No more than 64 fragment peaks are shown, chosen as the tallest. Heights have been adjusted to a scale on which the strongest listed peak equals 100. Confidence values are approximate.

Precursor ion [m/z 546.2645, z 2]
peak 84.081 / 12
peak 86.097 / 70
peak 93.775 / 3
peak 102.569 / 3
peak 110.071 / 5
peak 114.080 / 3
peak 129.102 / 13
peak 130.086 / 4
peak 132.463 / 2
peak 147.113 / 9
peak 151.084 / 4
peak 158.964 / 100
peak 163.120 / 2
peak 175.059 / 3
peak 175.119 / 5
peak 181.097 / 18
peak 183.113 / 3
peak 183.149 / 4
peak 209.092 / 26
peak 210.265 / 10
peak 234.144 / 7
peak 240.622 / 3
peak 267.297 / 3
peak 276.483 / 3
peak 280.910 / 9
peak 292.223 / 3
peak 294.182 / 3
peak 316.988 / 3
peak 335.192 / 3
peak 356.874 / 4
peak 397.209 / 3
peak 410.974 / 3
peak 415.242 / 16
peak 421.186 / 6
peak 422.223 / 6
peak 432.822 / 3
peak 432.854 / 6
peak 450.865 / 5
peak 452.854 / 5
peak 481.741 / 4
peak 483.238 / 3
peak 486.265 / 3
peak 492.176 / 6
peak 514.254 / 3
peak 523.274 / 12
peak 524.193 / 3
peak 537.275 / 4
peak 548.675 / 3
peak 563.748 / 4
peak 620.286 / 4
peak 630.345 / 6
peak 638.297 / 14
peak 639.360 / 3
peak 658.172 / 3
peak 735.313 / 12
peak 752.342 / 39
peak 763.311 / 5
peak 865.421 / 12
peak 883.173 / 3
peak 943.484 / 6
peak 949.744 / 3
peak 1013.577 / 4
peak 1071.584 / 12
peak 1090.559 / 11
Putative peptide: EPINDTSTSK (near certain, 99%)
Modified residues: none; Calculated monoisotopic mass: 1090.5142 Da; Bonds covered: 9 of 9; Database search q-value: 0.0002; Source protein: Signal peptidase I (NCAV_0292, A0A2K5APB7); Protein's organism: Candidatus Nitrosocaldus; Observed mass: 1090.514 Da
Ions assigned:
84.081 K-NH3 immonium
86.097 L/I immonium
129.102 y1-H2O
130.086 y1-NH3
147.113 y1
209.092 b2-H2O
234.144 y2
335.192 y3
422.223 y4
481.741 y9++
523.274 y5
620.286 y6-H2O
638.297 y6
735.313 y7-NH3
752.342 y7
865.421 y8

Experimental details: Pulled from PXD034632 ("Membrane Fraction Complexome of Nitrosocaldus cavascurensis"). The sample originates from Candidatus Nitrosocaldus cavascurensis. The sample: material: cell membrane fraction; medium: freshwater medium with 1 mM ammonium chloride and 1 mM pyruvate; setting: bioreactor batch culture at 68 °C, pH 7.0; extract: n-dodecyl-beta-D-maltoside solubilized membrane proteins, blue-native PAGE gel bands. Protease used: trypsin. Tandem mass spectra were obtained on Q Exactive HF. Peaks come from MaxQuant's processed lists, in which most multiply charged fragments are given as 1+.